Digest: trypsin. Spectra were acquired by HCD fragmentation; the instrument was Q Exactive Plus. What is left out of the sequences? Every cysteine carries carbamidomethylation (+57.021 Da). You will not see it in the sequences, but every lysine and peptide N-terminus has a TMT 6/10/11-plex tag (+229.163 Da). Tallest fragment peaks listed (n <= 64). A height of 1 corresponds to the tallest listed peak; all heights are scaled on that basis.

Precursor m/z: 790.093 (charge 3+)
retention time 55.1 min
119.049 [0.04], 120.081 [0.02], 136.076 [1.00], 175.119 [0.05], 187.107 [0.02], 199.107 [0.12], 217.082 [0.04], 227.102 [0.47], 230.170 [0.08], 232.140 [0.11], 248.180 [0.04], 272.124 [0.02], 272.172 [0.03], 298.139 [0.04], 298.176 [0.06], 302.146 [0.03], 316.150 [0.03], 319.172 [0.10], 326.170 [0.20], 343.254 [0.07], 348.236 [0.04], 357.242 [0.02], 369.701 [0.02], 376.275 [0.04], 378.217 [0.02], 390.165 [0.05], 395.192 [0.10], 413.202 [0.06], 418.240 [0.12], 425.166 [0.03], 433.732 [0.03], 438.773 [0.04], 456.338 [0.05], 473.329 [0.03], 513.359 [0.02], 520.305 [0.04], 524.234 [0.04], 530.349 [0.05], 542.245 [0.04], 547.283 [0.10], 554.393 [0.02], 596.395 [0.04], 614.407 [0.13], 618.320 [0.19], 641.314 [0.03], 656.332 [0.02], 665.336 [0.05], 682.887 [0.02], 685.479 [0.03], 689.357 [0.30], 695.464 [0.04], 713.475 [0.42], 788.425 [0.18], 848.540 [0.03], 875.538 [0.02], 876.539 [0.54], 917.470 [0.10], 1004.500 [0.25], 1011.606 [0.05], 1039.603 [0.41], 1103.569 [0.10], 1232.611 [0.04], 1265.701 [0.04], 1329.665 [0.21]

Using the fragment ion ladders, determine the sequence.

The precursor appears at m/z 790.093 with charge 3+; its neutral mass is 2367.257 Da.

y fragments, read from the C-terminus, starting with one water and one proton (19.018):
y1 175.119: +156.101 = R
y2 232.140: +57.021 = G
y3 319.172: +87.032 = S
y4 418.240: +99.068 = V
y5 547.283: +129.043 = E
y6 618.320: +71.037 = A
y7 689.357: +71.037 = A
y8 788.425: +99.068 = V
y9 917.470: +129.045 = E
y10 1004.500: +87.030 = S
y11 1103.569: +99.069 = V
y12 1232.611: +129.042 = E
y13 1329.665: +97.054 = P
Final y -> MH+: 1038.60 = residues left unassigned

b series, N-terminal residue first, counted from a proton (1.007):
b1 343.254: +342.247 = L/I with the terminal +229.16
b2 456.338: +113.084 = L/I
b3 513.359: +57.021 = G
b4 614.407: +101.048 = T
b5 713.475: +99.068 = V
b6 876.539: +163.064 = Y
b7 1039.603: +163.064 = Y
b9 1265.701: +226.098 = a gap that may be E + P (this step gives no order)

We match the spectrum to LIGTVYYPEVSEVAAEVSGR, calculated mass 2367.252 Da. Caveat: nothing in these steps tells L from I.

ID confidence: 99%
Fragment annotation: imm. Y = 136.076, y1 = 175.119, internal-VS = 187.107, internal-PE-CO = 199.107, internal-SE = 217.082, internal-PE = 227.102, whole tag = 230.170, y2 = 232.140, internal-AAE = 272.124, internal-EVS-H2O = 298.139, y3-NH3 = 302.146, internal-EVS = 316.150, y3 = 319.172, internal-PEV = 326.170, b1 = 343.254, internal-YPE = 390.165, internal-PEVS = 413.202, y4 = 418.240, b2 = 456.338, b3 = 513.359, internal-PEVSE = 542.245, y5 = 547.283, b4-H2O = 596.395, b4 = 614.407, y6 = 618.320, internal-PEVSEV = 641.314, y13-H2O(2+) = 656.332, y13(2+) = 665.336, a5 = 685.479, y7 = 689.357, b5-H2O = 695.464, b5 = 713.475, y8 = 788.425, a6 = 848.540, b6 = 876.539, y9 = 917.470, y10 = 1004.500, a7 = 1011.606, b7 = 1039.603, y11 = 1103.569, y12 = 1232.611, b9 = 1265.701, y13 = 1329.665